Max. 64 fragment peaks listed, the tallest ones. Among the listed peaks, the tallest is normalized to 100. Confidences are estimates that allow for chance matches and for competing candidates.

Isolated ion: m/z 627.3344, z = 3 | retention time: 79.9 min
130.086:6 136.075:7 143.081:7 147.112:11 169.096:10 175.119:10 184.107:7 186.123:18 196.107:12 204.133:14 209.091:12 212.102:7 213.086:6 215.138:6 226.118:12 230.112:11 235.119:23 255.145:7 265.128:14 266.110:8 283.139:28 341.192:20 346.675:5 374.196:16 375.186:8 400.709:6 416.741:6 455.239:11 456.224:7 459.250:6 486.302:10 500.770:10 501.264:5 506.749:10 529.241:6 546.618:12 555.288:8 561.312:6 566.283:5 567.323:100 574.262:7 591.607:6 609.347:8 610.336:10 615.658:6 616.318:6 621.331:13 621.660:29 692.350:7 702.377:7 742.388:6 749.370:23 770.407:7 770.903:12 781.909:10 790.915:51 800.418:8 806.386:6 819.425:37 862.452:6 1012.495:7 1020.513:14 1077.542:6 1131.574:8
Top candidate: NK(+57.02)PHVNIGTIGHVDHGK
Confidence: 0.35
Other possibilities: NKPH(+57.02)VNIGTIGHVDHGK 0.20; (+57.02)-NKPHVNIGTIGHVDHGK 0.15; something unlisted 0.30
Precursor neutral mass: 1878.981 Da
Marked peaks (best match): 147.112 is y1, 204.133 is y2, 341.192 is y3, 456.224 is y4, 555.288 is y5, 692.350 is y6, 346.675 is y6^2, 749.370 is y7, 375.186 is y7^2, 862.452 is y8, 1020.513 is y10, 742.388 is y14^2, 790.915 is y15^2, 374.196 is b6^2, 459.250 is b8^2, 770.407 is b14^2, 130.086 is y1-NH3, 186.123 is y2-H2O, 781.909 is y15-H2O^2, 283.139 is b2-NH3, 616.318 is b5-NH3, 500.770 is b9-H2O^2, 501.264 is b9-NH3^2, 621.331 is parent-H2O^3, 621.660 is parent-NH3^3, 215.138 is int. TI, 235.119 is int. PH, 561.312 is int. PHVNI, 770.903 is b14^2 isotope

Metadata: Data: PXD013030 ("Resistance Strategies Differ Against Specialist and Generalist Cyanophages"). Recorded for this sample: organism: Synechococcus; treatment: cyanophage infection. The protein sample was treated with trypsin for digestion. MS2 spectra: HCD, acquired on Q Exactive.